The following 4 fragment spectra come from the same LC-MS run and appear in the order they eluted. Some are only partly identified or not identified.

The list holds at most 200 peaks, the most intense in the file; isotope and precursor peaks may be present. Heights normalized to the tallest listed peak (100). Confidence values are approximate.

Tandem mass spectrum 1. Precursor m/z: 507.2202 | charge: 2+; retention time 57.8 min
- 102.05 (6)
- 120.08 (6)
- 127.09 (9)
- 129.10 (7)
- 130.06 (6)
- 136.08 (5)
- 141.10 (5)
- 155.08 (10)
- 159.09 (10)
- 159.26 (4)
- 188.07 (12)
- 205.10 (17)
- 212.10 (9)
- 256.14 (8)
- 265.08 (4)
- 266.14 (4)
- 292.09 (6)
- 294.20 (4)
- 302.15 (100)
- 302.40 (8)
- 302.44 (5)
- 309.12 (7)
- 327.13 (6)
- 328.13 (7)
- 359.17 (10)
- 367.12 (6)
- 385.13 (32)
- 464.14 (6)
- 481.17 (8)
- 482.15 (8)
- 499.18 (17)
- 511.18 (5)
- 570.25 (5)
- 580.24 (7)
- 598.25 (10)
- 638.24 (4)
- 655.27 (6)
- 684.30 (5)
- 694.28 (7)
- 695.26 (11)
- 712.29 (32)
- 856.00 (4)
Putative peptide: NPDGDVGGPW (confident, 99%)
Share of listed intensity explained: 74%; Cleavages seen: 7 of 9; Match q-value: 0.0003
Fragment matches:
- 127.09: internal-GP-CO
- 155.08: internal-GP
- 159.09: immonium W
- 205.10: y1
- 212.10: b2
- 302.15: y2
- 309.12: b3-H2O
- 327.13: b3
- 359.17: y3
- 367.12: b4-NH3
- 385.13: internal-PDGD
- 481.17: b5-H2O
- 482.15: b5-NH3
- 499.18: b5
- 580.24: b6-H2O
- 598.25: b6
- 638.24: b7-NH3
- 655.27: b7
- 684.30: a8
- 694.28: b8-H2O
- 695.26: b8-NH3
- 712.29: b8

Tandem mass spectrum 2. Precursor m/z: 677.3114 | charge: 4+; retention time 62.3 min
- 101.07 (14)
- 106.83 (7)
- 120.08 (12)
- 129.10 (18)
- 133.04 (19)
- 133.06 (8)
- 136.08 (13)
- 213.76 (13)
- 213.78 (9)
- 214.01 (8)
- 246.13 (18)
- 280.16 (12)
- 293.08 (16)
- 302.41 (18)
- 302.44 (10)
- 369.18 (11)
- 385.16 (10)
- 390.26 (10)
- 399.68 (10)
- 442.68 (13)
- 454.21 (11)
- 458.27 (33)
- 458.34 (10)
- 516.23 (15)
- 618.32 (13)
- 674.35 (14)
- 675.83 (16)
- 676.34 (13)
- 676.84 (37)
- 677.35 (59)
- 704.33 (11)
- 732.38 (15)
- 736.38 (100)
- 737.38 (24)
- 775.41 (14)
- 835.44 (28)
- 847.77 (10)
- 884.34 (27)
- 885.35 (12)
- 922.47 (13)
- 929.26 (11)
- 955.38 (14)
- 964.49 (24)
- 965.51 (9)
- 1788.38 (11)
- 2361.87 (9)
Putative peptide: KC[Carbamidomethyl]SYTEDAQC[Carbamidomethyl]IDGTIEVPK[Carbamidomethyl]C[Carbamidomethyl]FK (tentative, 40%)
Fragment matches:
- 101.07: immonium Q
- 120.08: immonium F
- 129.10: y1-H2O
- 133.04: immonium C(cam)
- 136.08: immonium Y
- 246.13: y5^3
- 385.16: b6^2
- 442.68: b7^2
- 454.21: y3
- 618.32: y10^2
- 732.38: y12^2
- 736.38: y5
- 737.38: y5 M+1
- 835.44: y6
- 884.34: b7
- 885.35: b7 M+1
- 955.38: b8
- 964.49: y7

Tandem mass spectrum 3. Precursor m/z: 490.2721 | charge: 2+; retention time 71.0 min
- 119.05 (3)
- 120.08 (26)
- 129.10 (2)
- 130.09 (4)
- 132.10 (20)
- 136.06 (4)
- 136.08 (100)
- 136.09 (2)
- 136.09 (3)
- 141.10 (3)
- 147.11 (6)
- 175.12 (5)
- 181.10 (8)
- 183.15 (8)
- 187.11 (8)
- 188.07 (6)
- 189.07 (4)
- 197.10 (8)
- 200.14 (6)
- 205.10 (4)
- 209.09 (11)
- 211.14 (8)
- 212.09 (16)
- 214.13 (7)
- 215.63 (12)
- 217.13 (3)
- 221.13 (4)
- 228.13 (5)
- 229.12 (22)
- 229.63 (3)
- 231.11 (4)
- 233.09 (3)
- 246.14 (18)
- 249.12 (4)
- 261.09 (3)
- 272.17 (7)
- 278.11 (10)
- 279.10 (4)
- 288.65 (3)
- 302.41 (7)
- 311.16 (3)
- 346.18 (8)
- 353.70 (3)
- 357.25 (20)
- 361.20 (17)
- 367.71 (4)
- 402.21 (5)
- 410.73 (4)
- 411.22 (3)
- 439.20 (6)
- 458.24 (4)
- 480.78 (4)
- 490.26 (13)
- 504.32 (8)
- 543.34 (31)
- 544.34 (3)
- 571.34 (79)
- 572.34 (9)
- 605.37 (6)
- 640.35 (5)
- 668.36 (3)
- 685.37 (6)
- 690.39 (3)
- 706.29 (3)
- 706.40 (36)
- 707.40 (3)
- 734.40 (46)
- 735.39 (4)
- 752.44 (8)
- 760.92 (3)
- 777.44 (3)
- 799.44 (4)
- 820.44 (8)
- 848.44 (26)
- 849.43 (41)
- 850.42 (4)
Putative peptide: GRFPLYNL (confident, 99%)
Share of listed intensity explained: 60%; Cleavages seen: 6 of 7; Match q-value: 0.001
Fragment matches:
- 120.08: immonium F
- 132.10: y1
- 136.08: immonium Y
- 183.15: internal-PL-CO
- 197.10: b2-NH3
- 211.14: internal-PL
- 214.13: b2
- 228.13: y2-H2O
- 229.12: y2-NH3
- 229.63: b4^2
- 246.14: y2
- 278.11: internal-YN
- 361.20: b3
- 543.34: a5
- 544.34: a5 M+1
- 571.34: b5
- 572.34: b5 M+1
- 706.40: a6
- 707.40: a6 M+1
- 734.40: b6
- 820.44: a7
- 848.44: b7

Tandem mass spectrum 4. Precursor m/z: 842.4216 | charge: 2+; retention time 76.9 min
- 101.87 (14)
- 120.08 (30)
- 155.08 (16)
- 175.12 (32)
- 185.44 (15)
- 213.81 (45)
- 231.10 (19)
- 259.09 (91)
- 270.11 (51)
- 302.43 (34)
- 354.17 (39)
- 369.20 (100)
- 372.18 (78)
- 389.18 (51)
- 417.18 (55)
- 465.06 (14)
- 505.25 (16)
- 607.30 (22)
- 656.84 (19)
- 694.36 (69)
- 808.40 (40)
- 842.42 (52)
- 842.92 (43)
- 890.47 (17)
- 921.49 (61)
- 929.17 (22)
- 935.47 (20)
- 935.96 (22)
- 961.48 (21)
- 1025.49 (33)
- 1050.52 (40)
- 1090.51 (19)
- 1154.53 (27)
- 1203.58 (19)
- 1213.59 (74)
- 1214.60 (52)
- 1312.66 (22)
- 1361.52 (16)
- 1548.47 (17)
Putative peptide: EELVYELNPLDH[Carbamidomethyl]R (leaning, 75%)
Fragment matches:
- 175.12: y1
- 231.10: a2
- 259.09: b2
- 354.17: b3-H2O
- 369.20: y2
- 372.18: b3
- 607.30: y9^2
- 656.84: y10^2
- 694.36: y5
- 808.40: y6
- 842.42: precursor^2
- 842.92: precursor^2 M+1
- 921.49: y7
- 1050.52: y8
- 1213.59: y9
- 1214.60: y9 M+1
- 1312.66: y10

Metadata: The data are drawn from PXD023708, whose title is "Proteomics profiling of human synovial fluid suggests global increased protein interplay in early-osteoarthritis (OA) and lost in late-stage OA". Origin (species): Homo sapiens. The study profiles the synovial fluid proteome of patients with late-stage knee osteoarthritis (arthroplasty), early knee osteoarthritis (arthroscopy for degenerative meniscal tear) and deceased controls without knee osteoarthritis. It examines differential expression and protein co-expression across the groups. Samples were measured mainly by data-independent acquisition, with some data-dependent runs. Recorded for this sample: material: synovial fluid; clinical group: knee osteoarthritis. Peptides were produced with trypsin as the protease. Acquisition details: instrument Q Exactive HF-X, fragmentation HCD.